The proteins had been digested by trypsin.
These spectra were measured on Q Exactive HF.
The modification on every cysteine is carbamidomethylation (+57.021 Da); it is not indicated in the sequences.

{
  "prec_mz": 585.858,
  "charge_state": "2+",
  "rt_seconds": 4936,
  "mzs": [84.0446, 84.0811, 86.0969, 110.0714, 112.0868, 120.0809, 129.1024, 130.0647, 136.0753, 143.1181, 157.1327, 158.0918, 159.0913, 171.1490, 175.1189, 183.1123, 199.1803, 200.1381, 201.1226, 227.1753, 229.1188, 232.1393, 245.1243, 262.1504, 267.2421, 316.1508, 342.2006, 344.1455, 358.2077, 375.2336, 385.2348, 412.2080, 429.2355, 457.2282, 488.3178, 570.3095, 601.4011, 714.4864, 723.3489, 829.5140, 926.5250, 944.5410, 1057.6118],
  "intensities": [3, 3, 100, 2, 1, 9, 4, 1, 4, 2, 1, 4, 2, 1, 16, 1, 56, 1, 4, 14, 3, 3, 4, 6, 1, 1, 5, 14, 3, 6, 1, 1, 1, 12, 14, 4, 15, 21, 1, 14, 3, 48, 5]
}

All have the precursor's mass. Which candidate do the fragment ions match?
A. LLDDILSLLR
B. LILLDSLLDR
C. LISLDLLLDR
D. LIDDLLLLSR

Option: D; peptide: LIDDLLLLSR. Matched b and y ions: 11 for A, 4 for B, 4 for C and 13 for D.

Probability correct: 0.99
Peak annotations: {"86.0969": "imm. L/I", "112.0868": "imm. R-NH3", "158.0918": "y1-NH3+", "175.1189": "y1+", "183.1123": "internal LS-H2O", "199.1803": "a2+", "201.1226": "internal LS", "227.1753": "b2+", "229.1188": "internal ID", "245.1243": "y2-NH3+", "262.1504": "y2+", "342.2006": "b3+", "344.1455": "internal IDD", "358.2077": "y3-NH3+", "375.2336": "y3+", "429.2355": "a4+", "457.2282": "b4+", "488.3178": "y4+", "570.3095": "b5+", "601.4011": "y5+", "714.4864": "y6+", "829.5140": "y7+", "926.5250": "y8-H2O+", "944.5410": "y8+", "1057.6118": "y9+"}